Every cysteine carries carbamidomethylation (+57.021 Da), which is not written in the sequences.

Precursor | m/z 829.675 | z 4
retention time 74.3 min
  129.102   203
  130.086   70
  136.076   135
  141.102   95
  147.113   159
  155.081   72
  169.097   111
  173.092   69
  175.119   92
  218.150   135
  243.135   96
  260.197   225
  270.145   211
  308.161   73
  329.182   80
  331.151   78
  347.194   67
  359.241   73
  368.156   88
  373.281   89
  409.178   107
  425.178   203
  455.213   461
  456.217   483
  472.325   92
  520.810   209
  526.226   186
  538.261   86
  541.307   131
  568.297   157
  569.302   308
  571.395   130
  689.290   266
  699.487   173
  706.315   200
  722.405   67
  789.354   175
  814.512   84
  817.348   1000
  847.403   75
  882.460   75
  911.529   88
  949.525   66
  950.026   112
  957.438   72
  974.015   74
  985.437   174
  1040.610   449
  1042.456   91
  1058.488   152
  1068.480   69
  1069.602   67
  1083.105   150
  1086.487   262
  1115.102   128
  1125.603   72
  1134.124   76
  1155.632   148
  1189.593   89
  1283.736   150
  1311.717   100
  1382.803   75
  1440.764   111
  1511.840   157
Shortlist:
* QREEYQPATPGLGMFVEVKDPEDKVILAR [0.90]
Modifications: none | Theoretical neutral mass: 3314.6969 Da | Protein match: Transmembrane emp24 domain-containing protein 9 (TMED9, Q9BVK6) | Taxon: Homo sapiens | Neutral mass: 3314.671 Da | Order not fixed by the main ion series: Q1-Y5, Q6-V16, P21-E22, L27-A28
Peak identities:
  817.348 b6-NH3
  1040.610 y9
  689.290 b5-NH3
  1086.487 b9-NH3
  270.145 internal-PAT
  520.810 y9++
  706.315 b5
  526.226 b4-NH3
  985.437 b8-NH3
  699.487 y6
  1511.840 y13
  1283.736 y11
  1155.632 y10
  136.076 immonium Y
  571.395 y5
  169.097 internal-PA
  409.178 b6-NH3++
  141.102 internal-PA-CO
  175.119 y1
  472.325 y4
  814.512 y7
  1382.803 y12
  359.241 y3
  155.081 internal-PG
  173.092 internal-AT

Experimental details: The biological source of the sample is Homo sapiens. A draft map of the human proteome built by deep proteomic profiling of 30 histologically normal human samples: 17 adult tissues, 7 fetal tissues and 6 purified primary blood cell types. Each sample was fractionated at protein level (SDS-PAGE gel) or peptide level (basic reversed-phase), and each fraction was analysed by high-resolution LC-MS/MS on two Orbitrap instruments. Conditions of this sample: clinical group: histologically normal; time: fetal; material: liver; extract: basic reversed-phase peptide fractionation; method: basic reversed-phase fractionation, LTQ Orbitrap Elite; fraction: 08. Digestion: trypsin. Note that fragmentation was by HCD.